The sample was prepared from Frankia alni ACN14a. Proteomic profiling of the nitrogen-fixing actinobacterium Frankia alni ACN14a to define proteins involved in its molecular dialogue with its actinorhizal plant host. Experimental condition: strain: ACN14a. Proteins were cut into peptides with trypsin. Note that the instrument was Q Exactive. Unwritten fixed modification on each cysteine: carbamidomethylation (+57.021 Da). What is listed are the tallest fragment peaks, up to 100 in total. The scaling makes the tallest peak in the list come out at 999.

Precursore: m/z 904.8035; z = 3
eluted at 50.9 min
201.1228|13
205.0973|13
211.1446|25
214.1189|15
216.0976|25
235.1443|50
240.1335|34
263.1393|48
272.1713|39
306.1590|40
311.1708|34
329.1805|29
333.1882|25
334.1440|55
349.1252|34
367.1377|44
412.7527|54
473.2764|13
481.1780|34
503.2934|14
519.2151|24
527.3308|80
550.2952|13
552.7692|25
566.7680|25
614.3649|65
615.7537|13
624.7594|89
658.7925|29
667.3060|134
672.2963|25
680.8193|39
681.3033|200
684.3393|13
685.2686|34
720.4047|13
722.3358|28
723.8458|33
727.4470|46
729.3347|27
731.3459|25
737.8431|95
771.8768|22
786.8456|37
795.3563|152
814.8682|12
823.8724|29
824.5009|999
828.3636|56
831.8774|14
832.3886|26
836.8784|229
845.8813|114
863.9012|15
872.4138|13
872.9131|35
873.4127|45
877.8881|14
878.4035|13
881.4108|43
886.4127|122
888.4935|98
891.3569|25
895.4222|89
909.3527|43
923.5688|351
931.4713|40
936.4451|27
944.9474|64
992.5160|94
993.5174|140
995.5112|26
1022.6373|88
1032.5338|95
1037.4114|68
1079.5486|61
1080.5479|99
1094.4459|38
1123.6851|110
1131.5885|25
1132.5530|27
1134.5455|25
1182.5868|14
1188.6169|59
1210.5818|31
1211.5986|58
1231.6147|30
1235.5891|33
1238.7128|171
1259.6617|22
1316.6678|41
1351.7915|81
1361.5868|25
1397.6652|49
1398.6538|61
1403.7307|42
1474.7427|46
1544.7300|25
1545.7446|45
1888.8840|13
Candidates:
1. NDHNGFSHQGPGLIDTVVPLSPGVVR | firm
Formula: C119H186N36O37
Calculated monoisotopic mass: 2711.3780 Da
Mass error: +3.9 ppm
Share of listed intensity explained: 62%
Backbone bonds with an ion: 16 of 25
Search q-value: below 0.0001
Species: Frankia alni
Peak annotations: internal TV = 201.1228, internal GF = 205.0973, internal PL = 211.1446, b_3-H2O = 349.1252, b_3 = 367.1377, y_8^2 = 412.7527, b_4 = 481.1780, b_9^2 = 519.2151, y_5 = 527.3308, y_6 = 614.3649, b_12-H2O^2 = 615.7537, b_12^2 = 624.7594, b_13-H2O^2 = 672.2963, b_13^2 = 681.3033, b_6 = 685.2686, y_7 = 727.4470, b_14-NH3^2 = 729.3347, b_14^2 = 737.8431, b_15-NH3^2 = 786.8456, b_15^2 = 795.3563, y_8 = 824.5009, b_16-H2O^2 = 836.8784, b_16^2 = 845.8813, b_17-H2O^2 = 886.4127, b_8-H2O = 891.3569, b_17^2 = 895.4222, b_8 = 909.3527, y_9 = 923.5688, b_18-NH3^2 = 936.4451, b_18^2 = 944.9474, y_10 = 1022.6373, b_9 = 1037.4114, b_10 = 1094.4459, y_11 = 1123.6851, b_24-NH3^2 = 1211.5986, y_12 = 1238.7128, y_13 = 1351.7915, b_13 = 1361.5868, b_18 = 1888.8840